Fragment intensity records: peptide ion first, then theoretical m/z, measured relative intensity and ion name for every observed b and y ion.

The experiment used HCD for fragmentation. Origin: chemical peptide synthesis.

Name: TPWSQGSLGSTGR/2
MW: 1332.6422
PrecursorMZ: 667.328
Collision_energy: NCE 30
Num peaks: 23
175.119 38 y1
199.108 238 b2
232.140 26 y2
333.188 47 y3
385.187 191 b3
420.220 58 y4
431.723 21 y9^2
472.219 150 b4
477.242 237 y5
568.278 169 y11^2
590.326 123 y6
600.278 68 b5
616.805 717 y12^2
657.299 11 b6
677.358 179 y7
734.379 652 y8
744.331 11 b7
857.415 11 b8
862.438 399 y9
914.437 27 b9
949.470 999 y10
1135.549 466 y11
1232.602 25 y12

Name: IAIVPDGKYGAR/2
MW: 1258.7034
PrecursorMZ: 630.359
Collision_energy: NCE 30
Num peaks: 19
175.119 23 y1
185.128 217 b2
298.213 410 b3
326.182 4 y6^2
383.696 4 y7^2
397.281 48 b4
432.222 302 y8^2
466.241 19 y4
481.756 129 y9^2
507.785 13 b10^2
538.298 30 y10^2
573.817 53 y11^2
594.336 4 y5
651.357 130 y6
766.384 43 y7
863.437 999 y8
962.505 131 y9
1075.589 54 y10
1146.627 17 y11

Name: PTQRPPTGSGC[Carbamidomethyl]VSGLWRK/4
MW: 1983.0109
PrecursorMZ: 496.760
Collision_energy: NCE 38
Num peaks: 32
147.113 130 y1
199.108 161 b2
242.137 16 b4^2
290.664 27 b5^2
301.692 41 y4^2
303.214 58 y2
327.166 50 b3
330.203 94 y5^2
373.719 177 y6^2
389.714 38 b7^2
418.225 37 b8^2
423.253 49 y7^2
461.741 142 b9^2
483.267 143 b4
489.293 442 y3
503.269 25 y8^2
570.267 220 b11^2
575.295 36 y10^2
602.377 150 y4
603.806 36 y11^2
629.660 46 y17^3
659.399 620 y5
702.856 33 y13^2
746.431 999 y6
751.383 52 y14^2
829.433 37 y15^2
835.442 42 b8
845.499 184 y7
979.496 134 b10
1005.530 32 y8
1062.551 29 y9
1139.526 38 b11

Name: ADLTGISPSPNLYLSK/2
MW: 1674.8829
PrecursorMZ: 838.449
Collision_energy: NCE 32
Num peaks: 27
147.113 47 y1
187.071 74 b2
234.145 176 y2
300.155 214 b3
347.229 134 y3
401.203 195 b4
458.225 394 b5
461.256 22 y8^2
509.782 69 y9^2
510.292 300 y4
553.298 173 y10^2
571.309 128 b6
623.376 86 y5
658.341 66 b7
688.875 5 y13^2
737.419 25 y6
755.393 8 b8
834.472 433 y7
842.425 9 b9
921.504 124 y8
1018.557 899 y9
1053.521 4 b11
1105.589 999 y10
1218.673 96 y11
1275.694 264 y12
1329.668 4 b13
1376.742 67 y13

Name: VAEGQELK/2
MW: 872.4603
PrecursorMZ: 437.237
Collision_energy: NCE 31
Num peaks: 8
147.113 253 y1
171.113 713 b2
260.197 282 y2
387.703 22 y7^2
389.239 219 y3
574.320 573 y5
703.362 825 y6
774.399 999 y7